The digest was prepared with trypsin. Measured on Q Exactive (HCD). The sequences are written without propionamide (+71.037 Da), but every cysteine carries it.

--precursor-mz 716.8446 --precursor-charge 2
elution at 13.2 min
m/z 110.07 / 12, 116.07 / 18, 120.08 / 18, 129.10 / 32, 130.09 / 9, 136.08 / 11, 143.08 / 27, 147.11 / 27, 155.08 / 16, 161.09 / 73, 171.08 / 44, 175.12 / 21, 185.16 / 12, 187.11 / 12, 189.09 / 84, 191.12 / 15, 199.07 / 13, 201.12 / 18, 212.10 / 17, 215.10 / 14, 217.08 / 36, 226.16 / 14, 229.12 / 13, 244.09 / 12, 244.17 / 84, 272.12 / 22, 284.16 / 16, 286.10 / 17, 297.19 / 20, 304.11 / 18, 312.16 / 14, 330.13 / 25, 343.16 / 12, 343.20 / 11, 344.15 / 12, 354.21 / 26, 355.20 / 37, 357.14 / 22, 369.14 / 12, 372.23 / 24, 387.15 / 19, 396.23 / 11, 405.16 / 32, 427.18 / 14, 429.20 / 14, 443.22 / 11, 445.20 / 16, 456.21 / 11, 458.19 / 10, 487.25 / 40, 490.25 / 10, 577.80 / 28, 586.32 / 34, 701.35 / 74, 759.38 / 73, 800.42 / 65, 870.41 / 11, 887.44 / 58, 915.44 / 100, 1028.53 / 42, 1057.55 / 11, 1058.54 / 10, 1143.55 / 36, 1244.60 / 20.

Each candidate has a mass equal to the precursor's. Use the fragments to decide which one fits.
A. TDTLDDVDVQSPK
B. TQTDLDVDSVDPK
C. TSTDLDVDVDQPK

The answer is C.

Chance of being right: 99%
Assigned peaks:
y8+	915.44
y2+	244.17
b2+	189.09
y6+	701.35
a2+	161.09
y7+	800.42
b2-H2O+	171.08
y9+	1028.53
y4+	487.25
y3-NH3+	355.20
y10+	1143.55
int TD	217.08
y5+	586.32
b4+	405.16
y1-H2O+	129.10
y1+	147.11
y3-H2O+	354.21
int DVD	330.13
y3+	372.23
b3-H2O+	272.12
y11+	1244.60
b4-H2O+	387.15
int STD	304.11
int DL-CO	201.12
int STD-H2O	286.10
int TDLD	445.20
int DV	215.10
y2-H2O+	226.16
int DVDV	429.20
int TD-H2O	199.07
int DL	229.12
int DQ	244.09
int DLD	344.15
int VDQ	343.16
int DV-CO	187.11
int DLDV	443.22
int DVDQ	458.19
y1-NH3+	130.09